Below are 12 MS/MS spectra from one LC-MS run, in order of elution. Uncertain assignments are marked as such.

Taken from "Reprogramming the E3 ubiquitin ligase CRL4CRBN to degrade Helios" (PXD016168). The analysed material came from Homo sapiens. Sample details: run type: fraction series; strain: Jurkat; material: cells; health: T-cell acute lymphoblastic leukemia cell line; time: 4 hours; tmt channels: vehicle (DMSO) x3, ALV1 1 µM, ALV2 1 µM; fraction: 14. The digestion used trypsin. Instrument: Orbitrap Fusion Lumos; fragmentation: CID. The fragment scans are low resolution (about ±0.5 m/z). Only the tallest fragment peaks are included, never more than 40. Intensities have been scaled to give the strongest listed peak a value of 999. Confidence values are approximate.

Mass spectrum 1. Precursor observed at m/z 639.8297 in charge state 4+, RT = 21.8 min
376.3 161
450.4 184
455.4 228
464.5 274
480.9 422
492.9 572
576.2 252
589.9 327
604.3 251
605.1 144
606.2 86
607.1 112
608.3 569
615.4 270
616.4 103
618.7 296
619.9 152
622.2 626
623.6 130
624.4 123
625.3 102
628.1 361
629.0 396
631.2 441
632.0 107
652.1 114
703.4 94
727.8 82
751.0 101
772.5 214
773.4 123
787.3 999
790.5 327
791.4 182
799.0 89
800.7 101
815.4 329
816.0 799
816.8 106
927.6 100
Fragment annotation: 376.3 [y1] | 464.5 [b7++] | 480.9 [y6++] | 492.9 [b8++ or y11+++] | 589.9 [y14+++] | 604.3 [y3] | 703.4 [b5] | 772.5 [b6-H2O] | 773.4 [b6-H2O isotope] | 787.3 [y12++] | 790.5 [b6] | 791.4 [b6 isotope] | 799.0 [b14++] | 815.4 [y13++] | 927.6 [y15++ or b7]
Sequence: (+229.16)-EAVSSSHGPSDPTDRAEVEK(+229.16)
Estimated probability: 90%
Not ruled out: none
Monoisotopic mass: 2555.2869 Da
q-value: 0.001
Taxon: Homo sapiens

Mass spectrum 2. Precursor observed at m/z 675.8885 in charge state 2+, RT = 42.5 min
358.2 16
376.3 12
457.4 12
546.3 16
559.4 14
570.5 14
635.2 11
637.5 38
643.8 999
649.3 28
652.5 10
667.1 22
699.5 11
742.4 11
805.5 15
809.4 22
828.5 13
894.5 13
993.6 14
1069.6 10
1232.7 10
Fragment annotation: 376.3 [y1] | 457.4 [b2] | 570.5 [b3] | 667.1 [precursor-H2O++] | 699.5 [b4] | 828.5 [b5]
Sequence: (+229.16)-QVLEEM(+15.99)K(+229.16)
Estimated probability: 90%
Not ruled out: none
Monoisotopic mass: 1349.7630 Da
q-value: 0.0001
Taxon: Homo sapiens

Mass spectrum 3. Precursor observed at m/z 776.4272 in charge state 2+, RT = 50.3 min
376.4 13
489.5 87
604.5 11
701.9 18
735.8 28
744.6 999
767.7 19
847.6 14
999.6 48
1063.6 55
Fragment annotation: 376.4 [y1] | 489.5 [y2] | 604.5 [y3] | 847.6 [y5] | 1063.6 [b7]
Sequence: (+229.16)-M(+15.99)QSINEDLK(+229.16)
Estimated probability: 90%
Not ruled out: none
Monoisotopic mass: 1550.8380 Da
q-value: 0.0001
Taxon: Homo sapiens

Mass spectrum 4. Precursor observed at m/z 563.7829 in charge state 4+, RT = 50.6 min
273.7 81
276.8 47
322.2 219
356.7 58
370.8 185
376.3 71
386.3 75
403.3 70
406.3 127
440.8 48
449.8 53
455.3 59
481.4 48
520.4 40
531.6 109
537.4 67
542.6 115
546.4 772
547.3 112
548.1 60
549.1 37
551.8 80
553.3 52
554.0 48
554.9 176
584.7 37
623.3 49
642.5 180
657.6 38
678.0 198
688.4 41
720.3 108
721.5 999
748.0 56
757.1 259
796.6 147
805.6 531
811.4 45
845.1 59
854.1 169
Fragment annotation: 273.7 [b3++] | 322.2 [b4++] | 370.8 [b5++] | 386.3 [b2] | 406.3 [b6++] | 520.4 [y8++] | 542.6 [b9++] | 546.4 [b3] | 547.3 [b3 isotope] | 553.3 [y4] | 584.7 [y9++] | 642.5 [y10++] | 678.0 [y11++] | 721.5 [y12++] | 757.1 [y13++] | 796.6 [y14-H2O++] | 805.6 [y14++] | 811.4 [b6] | 854.1 [y15++]
Sequence: (+229.16)-GVC(+57.02)PPASADETFTHHLQR
Estimated probability: 99%
Not ruled out: none
Monoisotopic mass: 2251.1007 Da
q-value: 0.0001
Taxon: Homo sapiens

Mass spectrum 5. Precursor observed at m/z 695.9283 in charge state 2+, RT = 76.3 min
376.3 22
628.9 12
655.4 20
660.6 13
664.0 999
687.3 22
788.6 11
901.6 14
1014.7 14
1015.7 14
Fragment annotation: 376.3 [y1] | 687.3 [precursor-H2O++] | 788.6 [y5] | 901.6 [y6] | 1015.7 [b7]
Sequence: (+229.16)-M(+15.99)LLQNAVK(+229.16)
Estimated probability: 90%
Not ruled out: none
Monoisotopic mass: 1389.8420 Da
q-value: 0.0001
Taxon: Homo sapiens

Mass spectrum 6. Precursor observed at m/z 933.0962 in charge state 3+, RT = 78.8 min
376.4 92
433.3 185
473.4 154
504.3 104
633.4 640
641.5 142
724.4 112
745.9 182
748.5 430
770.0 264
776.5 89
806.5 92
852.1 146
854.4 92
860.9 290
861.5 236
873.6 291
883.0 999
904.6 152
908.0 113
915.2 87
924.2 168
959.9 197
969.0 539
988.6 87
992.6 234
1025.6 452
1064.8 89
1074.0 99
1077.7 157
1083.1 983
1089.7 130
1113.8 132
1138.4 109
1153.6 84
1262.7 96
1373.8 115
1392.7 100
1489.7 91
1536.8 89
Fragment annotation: 376.4 [y1] | 633.4 [y3] | 724.4 [b4] | 745.9 [b12++] | 748.5 [y4] | 776.5 [y19+++] | 852.1 [b14-H2O++] | 860.9 [b14++] | 861.5 [y5] | 904.6 [b15++] | 959.9 [b16-H2O++] | 969.0 [b16++] | 1025.6 [b17++] | 1074.0 [b18-H2O++] | 1077.7 [y7] | 1083.1 [b18++]
Sequence: (+229.16)-IEHDGSSGMTMDTESEIDPC(+57.02)K(+229.16)
Estimated probability: 90%
Not ruled out: none
Monoisotopic mass: 2796.2658 Da
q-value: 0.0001
Taxon: Homo sapiens

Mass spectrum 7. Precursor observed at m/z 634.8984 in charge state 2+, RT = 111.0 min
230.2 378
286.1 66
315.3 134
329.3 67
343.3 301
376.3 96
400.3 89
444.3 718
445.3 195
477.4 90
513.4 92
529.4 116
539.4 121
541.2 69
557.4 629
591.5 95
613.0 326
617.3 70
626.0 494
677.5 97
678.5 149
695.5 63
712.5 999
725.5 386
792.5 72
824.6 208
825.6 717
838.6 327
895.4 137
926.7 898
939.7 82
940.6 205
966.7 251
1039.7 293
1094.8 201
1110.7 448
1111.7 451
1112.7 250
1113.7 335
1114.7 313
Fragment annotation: 286.1 [y2-NH3] | 315.3 [a1] | 343.3 [b1] | 444.3 [b2] | 445.3 [b2 isotope] | 529.4 [a3] | 539.4 [b3-H2O] | 557.4 [b3] | 626.0 [precursor-H2O++] | 695.5 [y6-NH3] | 712.5 [y6] | 725.5 [b5] | 825.6 [y7] | 838.6 [b6] | 926.7 [y8] | 966.7 [b7] | 1094.8 [b8]
Sequence: (+229.16)-LTLPALQQR
Estimated probability: 99%
Not ruled out: none
Monoisotopic mass: 1267.7815 Da
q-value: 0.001
Taxon: Homo sapiens

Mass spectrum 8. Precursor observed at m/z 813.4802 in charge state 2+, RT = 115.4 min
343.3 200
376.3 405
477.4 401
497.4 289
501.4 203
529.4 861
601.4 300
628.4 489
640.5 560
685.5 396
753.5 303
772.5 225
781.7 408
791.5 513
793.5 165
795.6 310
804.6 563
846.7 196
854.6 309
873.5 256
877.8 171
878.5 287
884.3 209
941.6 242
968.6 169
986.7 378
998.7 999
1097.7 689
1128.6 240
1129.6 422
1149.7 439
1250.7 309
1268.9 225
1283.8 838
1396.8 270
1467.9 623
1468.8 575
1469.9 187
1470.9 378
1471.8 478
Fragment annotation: 343.3 [b1] | 376.3 [y1] | 477.4 [y2] | 501.4 [a3] | 529.4 [b3] | 628.4 [b4] | 640.5 [y3] | 685.5 [b5] | 753.5 [y4] | 772.5 [b6] | 804.6 [precursor-H2O++] | 854.6 [y5] | 873.5 [b7] | 941.6 [y6] | 968.6 [b8-H2O] | 986.7 [b8] | 998.7 [y7] | 1097.7 [y8] | 1149.7 [b9] | 1250.7 [b10] | 1283.8 [y10]
Sequence: (+229.16)-LGEVGSTLYTK(+229.16)
Estimated probability: 99%
Not ruled out: none
Monoisotopic mass: 1624.9442 Da
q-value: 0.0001

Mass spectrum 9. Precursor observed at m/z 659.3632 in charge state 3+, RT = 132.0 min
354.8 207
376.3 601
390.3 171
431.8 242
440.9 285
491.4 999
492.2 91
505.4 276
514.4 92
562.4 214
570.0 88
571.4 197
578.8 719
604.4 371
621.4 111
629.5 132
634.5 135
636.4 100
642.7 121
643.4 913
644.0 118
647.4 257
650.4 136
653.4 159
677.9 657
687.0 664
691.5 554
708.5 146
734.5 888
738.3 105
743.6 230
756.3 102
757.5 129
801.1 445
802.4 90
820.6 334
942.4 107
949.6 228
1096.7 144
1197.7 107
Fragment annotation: 354.8 [b4++] | 376.3 [y1] | 390.3 [b5++] | 431.8 [b6-H2O++] | 440.9 [b6++] | 491.4 [y2] | 492.2 [y2 isotope] | 505.4 [b7-H2O++] | 514.4 [b7++] | 570.0 [b8-H2O++] | 571.4 [b3] | 578.8 [b8++] | 604.4 [y3] | 634.5 [b9-H2O++] | 643.4 [b9++] | 653.4 [precursor-H2O+++] | 677.9 [b10-H2O++] | 687.0 [b10++] | 691.5 [y4] | 708.5 [b4] | 734.5 [b11-H2O++] | 743.6 [b11++] | 801.1 [b12++] | 802.4 [y5-H2O] | 820.6 [y5] | 949.6 [y6] | 1096.7 [y7] | 1197.7 [y8]
Sequence: (+229.16)-DILHATFEESLDK(+229.16)
Estimated probability: 99%
Not ruled out: none
Monoisotopic mass: 1975.0668 Da
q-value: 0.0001
Taxon: Homo sapiens

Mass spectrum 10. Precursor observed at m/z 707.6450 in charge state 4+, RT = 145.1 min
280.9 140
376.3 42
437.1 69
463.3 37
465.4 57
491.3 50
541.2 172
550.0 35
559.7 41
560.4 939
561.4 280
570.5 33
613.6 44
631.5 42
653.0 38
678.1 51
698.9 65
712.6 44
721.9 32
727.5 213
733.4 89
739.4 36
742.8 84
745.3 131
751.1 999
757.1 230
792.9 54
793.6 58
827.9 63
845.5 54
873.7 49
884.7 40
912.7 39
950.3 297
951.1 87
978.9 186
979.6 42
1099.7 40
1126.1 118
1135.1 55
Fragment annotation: 280.9 [y3++] | 376.3 [y1] | 463.3 [y2] | 465.4 [y8++] | 560.4 [y3] | 561.4 [y3 isotope] | 631.5 [y4] | 712.6 [b5] | 733.4 [b12-H2O++] | 742.8 [b12++] | 912.7 [b7] | 950.3 [b16++] | 978.9 [b17++]
Sequence: (+229.16)-AQLAVSLSVQQETSNLGPGSAPSK(+229.16)
Estimated probability: 90%
Not ruled out: none
Monoisotopic mass: 2826.5493 Da
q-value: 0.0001
Taxon: Homo sapiens

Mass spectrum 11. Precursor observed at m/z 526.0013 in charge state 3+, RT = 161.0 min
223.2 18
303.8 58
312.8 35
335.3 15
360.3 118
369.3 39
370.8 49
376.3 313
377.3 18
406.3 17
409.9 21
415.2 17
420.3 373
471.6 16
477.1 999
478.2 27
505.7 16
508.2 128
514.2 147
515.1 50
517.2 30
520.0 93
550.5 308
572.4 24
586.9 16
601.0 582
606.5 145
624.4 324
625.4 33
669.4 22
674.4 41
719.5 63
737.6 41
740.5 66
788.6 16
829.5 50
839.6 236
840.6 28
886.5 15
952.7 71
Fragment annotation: 312.8 [y3++] | 360.3 [y4-H2O++] | 369.3 [y4++] | 370.8 [b6++] | 376.3 [y1] | 377.3 [y1 isotope] | 409.9 [y5-H2O++] | 420.3 [b7++] | 477.1 [b8++] | 520.0 [precursor-H2O+++] | 550.5 [b9++] | 572.4 [b4] | 601.0 [b10++] | 606.5 [y3-H2O] | 624.4 [y3] | 625.4 [y3 isotope] | 669.4 [b5] | 719.5 [y4-H2O] | 737.6 [y4] | 740.5 [b6] | 839.6 [b7] | 840.6 [b7 isotope] | 952.7 [b8]
Sequence: (+229.16)-ITGAPAVIFTK(+229.16)
Estimated probability: 99%
Not ruled out: none
Monoisotopic mass: 1574.9802 Da
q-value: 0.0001
Taxon: Homo sapiens

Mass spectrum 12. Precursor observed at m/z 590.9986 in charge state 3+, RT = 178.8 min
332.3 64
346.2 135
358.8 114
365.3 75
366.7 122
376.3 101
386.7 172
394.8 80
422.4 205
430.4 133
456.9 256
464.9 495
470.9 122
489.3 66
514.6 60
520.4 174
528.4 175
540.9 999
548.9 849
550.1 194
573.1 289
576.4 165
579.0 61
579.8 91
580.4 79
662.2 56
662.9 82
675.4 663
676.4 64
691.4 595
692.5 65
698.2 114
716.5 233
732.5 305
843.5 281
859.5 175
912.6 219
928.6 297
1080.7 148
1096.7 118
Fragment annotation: 366.7 [y6++] | 422.4 [b6++] | 430.4 [b2-H2O] | 464.9 [y8++] | 470.9 [b7++] | 520.4 [b8++] | 548.9 [y10++] | 576.4 [b3] | 662.2 [y12++] | 675.4 [b4] | 676.4 [b4 isotope] | 732.5 [y6] | 843.5 [b6] | 928.6 [y8] | 1096.7 [y10]
Sequence: (+229.16)-MSQVPAPVPLM(+15.99)SLR
Estimated probability: 80%
Not ruled out: (+229.16)-M(+15.99)SQVPAPVPLMSLR (prob. 10%)
The peaks do not settle the modification site.
Taxon: Homo sapiens